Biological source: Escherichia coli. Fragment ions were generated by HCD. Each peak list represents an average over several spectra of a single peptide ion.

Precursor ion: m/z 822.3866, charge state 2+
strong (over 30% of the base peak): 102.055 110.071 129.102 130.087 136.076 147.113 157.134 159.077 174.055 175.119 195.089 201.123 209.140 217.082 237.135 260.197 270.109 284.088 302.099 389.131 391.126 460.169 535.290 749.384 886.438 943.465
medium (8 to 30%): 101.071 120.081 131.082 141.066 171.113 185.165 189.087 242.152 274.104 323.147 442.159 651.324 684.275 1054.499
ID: ASEGDIQGHVDGW(+31.99)IK
Conf.: confident
Elemental formula: C70H106N20O26 | Calculated mass: 1642.7587 Da | Share of listed intensity explained: 79% | Protein's organism: Escherichia coli | Order not fixed by the main ion series: A1-S2, E3-D5, I6-Q7, V10-D11, G12-W13
Assigned peaks: 101.071 -> imm(Q), 102.055 -> imm(E), 110.071 -> imm(H), 129.102 -> y1-H2O+, 130.087 -> y1-NH3+, 131.082 -> a2+, 141.066 -> b2-H2O+, 147.113 -> y1+, 159.077 -> b2+, 189.087 -> int(SE-CO), 195.089 -> int(GH), 209.140 -> int(HV-CO), 217.082 -> int(SE), 237.135 -> int(HV), 242.152 -> int(IQ), 260.197 -> y2+, 270.109 -> b3-H2O+, 274.104 -> int(SEG), 284.088 -> int(EGD-H2O), 302.099 -> int(EGD), 323.147 -> int(QGH), 389.131 -> int(SEGD), 391.126 -> int(DGW(+31.99)), 442.159 -> b5-H2O+, 460.169 -> b5+, 535.290 -> y4+, 749.384 -> y6+, 886.438 -> y7+, 943.465 -> y8+, 1054.499 -> y9-NH3+